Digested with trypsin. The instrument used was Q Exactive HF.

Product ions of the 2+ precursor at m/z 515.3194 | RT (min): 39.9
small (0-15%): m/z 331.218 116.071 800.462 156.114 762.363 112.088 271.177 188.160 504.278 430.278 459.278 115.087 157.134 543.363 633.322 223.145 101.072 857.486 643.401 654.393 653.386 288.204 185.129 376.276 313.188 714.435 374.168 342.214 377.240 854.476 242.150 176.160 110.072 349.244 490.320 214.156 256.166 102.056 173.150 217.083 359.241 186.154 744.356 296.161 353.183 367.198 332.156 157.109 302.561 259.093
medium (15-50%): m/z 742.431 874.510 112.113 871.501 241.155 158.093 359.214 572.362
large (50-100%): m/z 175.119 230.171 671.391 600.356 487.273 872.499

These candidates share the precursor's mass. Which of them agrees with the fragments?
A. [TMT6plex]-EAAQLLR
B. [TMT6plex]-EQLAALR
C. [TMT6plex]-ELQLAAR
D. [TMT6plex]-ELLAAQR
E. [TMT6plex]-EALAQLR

Answer: B, [TMT6plex]-EQLAALR. Matching b and y ions: 4 for A, 10 for B, 4 for C, 2 for D and 4 for E.

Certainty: near certain
Assigned peaks: 101.072 [Imm-Q] | 102.056 [Imm-E] | 112.088 [Imm-R-NH3] | 157.109 [y1-H2O] | 157.134 [internal-LA-CO] | 158.093 [y1-NH3] | 175.119 [y1] | 185.129 [internal-LA] | 214.156 [internal-QL-CO] | 230.171 [tag ion] | 242.150 [internal-QL] | 256.166 [internal-LAA] | 271.177 [y2-NH3] | 288.204 [y2] | 313.188 [internal-QLA] | 331.218 [a1] | 342.214 [y3-NH3] | 359.214 [b1] | 359.241 [y3] | 430.278 [y4] | 459.278 [a2] | 487.273 [b2] | 543.363 [y5] | 572.362 [a3] | 600.356 [b3] | 643.401 [a4] | 653.386 [b4-H2O] | 654.393 [y6-NH3] | 671.391 [b4] | 714.435 [a5] | 742.431 [b5]